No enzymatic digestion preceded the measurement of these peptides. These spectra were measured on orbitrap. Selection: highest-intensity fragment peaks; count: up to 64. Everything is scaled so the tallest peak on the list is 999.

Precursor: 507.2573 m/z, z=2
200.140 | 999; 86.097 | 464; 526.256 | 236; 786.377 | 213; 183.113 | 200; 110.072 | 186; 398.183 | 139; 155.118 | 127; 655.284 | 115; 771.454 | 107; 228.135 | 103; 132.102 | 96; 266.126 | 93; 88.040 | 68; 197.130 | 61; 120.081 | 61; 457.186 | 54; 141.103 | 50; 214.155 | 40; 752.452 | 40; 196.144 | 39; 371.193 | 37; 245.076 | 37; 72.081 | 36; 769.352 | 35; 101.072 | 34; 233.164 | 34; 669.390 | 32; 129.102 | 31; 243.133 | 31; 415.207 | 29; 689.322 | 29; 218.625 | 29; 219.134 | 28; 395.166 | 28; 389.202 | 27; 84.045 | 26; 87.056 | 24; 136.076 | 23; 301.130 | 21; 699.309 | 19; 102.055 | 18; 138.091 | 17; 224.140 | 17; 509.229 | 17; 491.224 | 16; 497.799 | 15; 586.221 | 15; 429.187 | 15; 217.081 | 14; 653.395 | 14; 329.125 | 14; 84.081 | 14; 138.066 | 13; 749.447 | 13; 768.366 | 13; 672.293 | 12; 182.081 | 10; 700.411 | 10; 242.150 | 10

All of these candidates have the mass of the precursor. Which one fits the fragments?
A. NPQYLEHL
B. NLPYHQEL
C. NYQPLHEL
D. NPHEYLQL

Which one? B, NLPYHQEL. b and y ions matched: 1 for A, 6 for B, 1 for C and 1 for D.

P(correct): 99%
Assigned peaks:
a2	200.140
immonium L/I	86.097
y4	526.256
y6	786.377
immonium H	110.072
PYH internal	398.183
PYHQE internal	655.284
b2	228.135
y1	132.102
HQ internal	266.126
y3-H2O	371.193
y6-NH3	769.352
immonium Q	101.072
y2-H2O	243.133
y5	689.322
HQE internal	395.166
y3	389.202
immonium E-H2O	84.045
a1	87.056
immonium Y	136.076
YH internal	301.130
immonium E	102.055
y4-NH3	509.229
YHQ internal	429.187
y6-H2O	768.366
y5-NH3	672.293